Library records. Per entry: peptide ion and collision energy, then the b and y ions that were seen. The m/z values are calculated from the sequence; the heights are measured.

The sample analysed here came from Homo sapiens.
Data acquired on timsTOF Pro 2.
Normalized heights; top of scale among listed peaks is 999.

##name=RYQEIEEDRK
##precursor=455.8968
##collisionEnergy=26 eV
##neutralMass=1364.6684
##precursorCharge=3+
m/z            intensidade    atribuição
============================================
320.172        378            b2
418.241        670            y3
448.230        378            b3
532.238        609            b8(2+)
547.283        500            y4
577.273        999            b4
676.326        975            y5
789.410        634            y6
918.453        451            y7

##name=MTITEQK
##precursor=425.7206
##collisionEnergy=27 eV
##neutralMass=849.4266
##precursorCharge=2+
m/z            intensidade    atribuição
============================================
233.095        490            b2
275.171        207            y2
404.214        216            y3
447.227        72             b4
505.262        999            y4
618.346        523            y5
719.393        303            y6

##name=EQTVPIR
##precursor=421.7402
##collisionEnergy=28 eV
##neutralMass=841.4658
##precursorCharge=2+
m/z            intensidade    atribuição
============================================
359.156        491            b3
385.256        999            y3
484.324        396            y4
585.372        474            y5
713.430        198            y6

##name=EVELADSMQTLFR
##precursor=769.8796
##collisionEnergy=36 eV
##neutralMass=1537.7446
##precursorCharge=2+
m/z            intensidade    atribuição
============================================
229.118        378            b2
322.187        268            y2
358.161        999            b3
435.271        146            y3
471.245        390            b4
536.319        816            y4
542.282        682            b5
664.378        390            y5
744.341        329            b7
795.418        256            y6
875.382        122            b8
882.450        292            y7
997.477        122            y8
1068.514       524            y9
1181.598       268            y10

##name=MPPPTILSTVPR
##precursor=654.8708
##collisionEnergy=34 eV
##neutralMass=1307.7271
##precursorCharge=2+
m/z            intensidade    atribuição
============================================
229.101        515            b2
272.172        547            y2
326.153        999            b3
371.240        410            y3
423.206        252            b4
472.288        736            y4
524.254        368            b5
559.320        442            y5
672.404        599            y6
750.422        358            b7
785.488        494            y7
837.454        116            b8
886.536        568            y8
983.588        326            y9
1037.570       221            b10
1080.641       789            y10
1177.694       116            y11

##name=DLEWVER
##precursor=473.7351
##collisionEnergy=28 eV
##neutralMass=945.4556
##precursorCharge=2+
m/z            intensidade    atribuição
============================================
229.118        114            b2
304.162        156            y2
358.161        164            b3
403.230        604            y3
544.240        78             b4
589.309        999            y4
718.352        843            y5
831.436        89             y6

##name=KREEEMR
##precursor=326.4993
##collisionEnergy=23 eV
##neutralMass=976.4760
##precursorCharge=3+
m/z            intensidade    atribuição
============================================
306.159        830            y2
425.198        999            y6(2+)
435.202        577            y3
564.245        802            y4
693.287        141            y5

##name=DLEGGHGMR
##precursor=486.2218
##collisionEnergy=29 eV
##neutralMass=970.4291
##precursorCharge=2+
m/z            intensidade    atribuição
============================================
229.118        328            b2
358.161        122            b3
363.181        465            y3
415.182        63             b4
472.204        275            b5
500.240        169            y4
557.261        354            y5
609.263        148            b6
614.283        724            y6
666.284        111            b7
743.325        999            y7

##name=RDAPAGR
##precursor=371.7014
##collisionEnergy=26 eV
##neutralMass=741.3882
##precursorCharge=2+
m/z            intensidade    atribuição
============================================
272.135        356            b2
303.178        472            y3
343.172        999            b3
400.230        689            y4
440.225        93             b4
471.267        790            y5
511.262        534            b5
568.284        418            b6
586.294        627            y6